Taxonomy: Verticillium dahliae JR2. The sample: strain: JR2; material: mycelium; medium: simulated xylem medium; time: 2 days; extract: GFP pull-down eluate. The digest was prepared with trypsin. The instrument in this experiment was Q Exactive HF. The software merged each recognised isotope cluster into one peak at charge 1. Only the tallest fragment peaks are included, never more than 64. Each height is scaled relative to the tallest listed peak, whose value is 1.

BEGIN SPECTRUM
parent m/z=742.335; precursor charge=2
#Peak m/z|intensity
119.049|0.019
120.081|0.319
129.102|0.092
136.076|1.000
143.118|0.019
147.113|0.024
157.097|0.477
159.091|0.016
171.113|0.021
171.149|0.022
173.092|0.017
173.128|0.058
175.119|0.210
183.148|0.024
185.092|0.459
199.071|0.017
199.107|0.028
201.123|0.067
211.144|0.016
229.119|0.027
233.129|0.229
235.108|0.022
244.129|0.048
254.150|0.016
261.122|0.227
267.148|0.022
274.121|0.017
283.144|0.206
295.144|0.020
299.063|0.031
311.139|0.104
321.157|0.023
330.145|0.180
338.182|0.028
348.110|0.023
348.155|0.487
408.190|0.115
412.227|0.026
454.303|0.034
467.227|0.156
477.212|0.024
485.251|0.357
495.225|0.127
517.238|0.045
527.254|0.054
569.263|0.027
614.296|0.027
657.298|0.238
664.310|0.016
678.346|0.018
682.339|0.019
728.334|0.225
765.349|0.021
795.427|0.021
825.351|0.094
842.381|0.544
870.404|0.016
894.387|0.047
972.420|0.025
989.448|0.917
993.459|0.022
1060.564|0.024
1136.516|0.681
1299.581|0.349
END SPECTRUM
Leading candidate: SPYFFNAGDFYR
Confidence: 0.99
Mods: none
Molecular formula: C72H90N16O19
Theoretical neutral mass: 1482.6568 Da
Explained intensity: 88%
Bond coverage: 9 of 11
Organism: Verticillium dahliae
Neutral mass: 1482.655 Da
Matched peaks: 120.081 F immonium, 136.076 Y immonium, 157.097 a_2, 175.119 y_1, 185.092 b_2, 233.129 internal-PY-CO, 261.122 internal-PY, 267.148 internal-FF-CO, 283.144 internal-YF-CO, 295.144 internal-FF, 311.139 internal-YF, 321.157 y_2-NH3, 330.145 b_3-H2O, 338.182 y_2, 348.155 b_3, 408.190 internal-PYF, 467.227 a_4, 477.212 b_4-H2O, 485.251 y_3, 495.225 b_4, 657.298 y_5, 728.334 y_6, 825.351 y_7-NH3, 842.381 y_7, 972.420 y_8-NH3, 989.448 y_8, 1136.516 y_9, 1299.581 y_10